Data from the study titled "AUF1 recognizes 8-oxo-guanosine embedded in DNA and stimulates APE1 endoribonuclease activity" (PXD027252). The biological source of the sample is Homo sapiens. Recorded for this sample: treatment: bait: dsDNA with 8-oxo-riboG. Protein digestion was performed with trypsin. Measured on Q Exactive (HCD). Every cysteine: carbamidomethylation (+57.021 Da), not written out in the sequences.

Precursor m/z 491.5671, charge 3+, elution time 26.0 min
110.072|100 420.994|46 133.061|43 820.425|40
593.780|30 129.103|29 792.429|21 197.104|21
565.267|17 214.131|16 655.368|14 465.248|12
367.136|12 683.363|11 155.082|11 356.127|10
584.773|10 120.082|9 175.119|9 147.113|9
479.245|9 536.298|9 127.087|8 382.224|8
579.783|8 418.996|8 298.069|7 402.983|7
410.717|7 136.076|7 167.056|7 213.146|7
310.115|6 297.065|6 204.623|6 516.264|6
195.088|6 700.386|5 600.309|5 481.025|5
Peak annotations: y1 at 133.061; b2 at 214.131; b4 at 382.224; b6 at 536.298; b7 at 683.363; b8 at 820.425; b8^2+ at 410.717; b9^2+ at 479.245; b11^2+ at 565.267; b12^2+ at 593.780; b2-17 at 197.104; b12-18^2+ at 584.773; a7 at 655.368; a8 at 792.429; internal PG-28 at 127.087; internal PG at 155.082; internal HG at 195.088; internal HGD at 310.115; internal HGDG at 367.136; H immonium at 110.072; F immonium at 120.082
Match: GRPAPGFHHGDGPGN
Assignment confidence: 99%
Modified residues: none | Chemical formula: C63H89N23O19 | Precursor error: +6.1 ppm | Share of listed intensity explained: 67% | Bonds covered: 9 of 14 | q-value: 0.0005 | Measured neutral mass: 1471.679 Da | Cleavage: one end was not made by the enzyme | Residues whose order the peaks leave open: G1-R2, P3-A4, P5-G6, G10-D11, P13-G14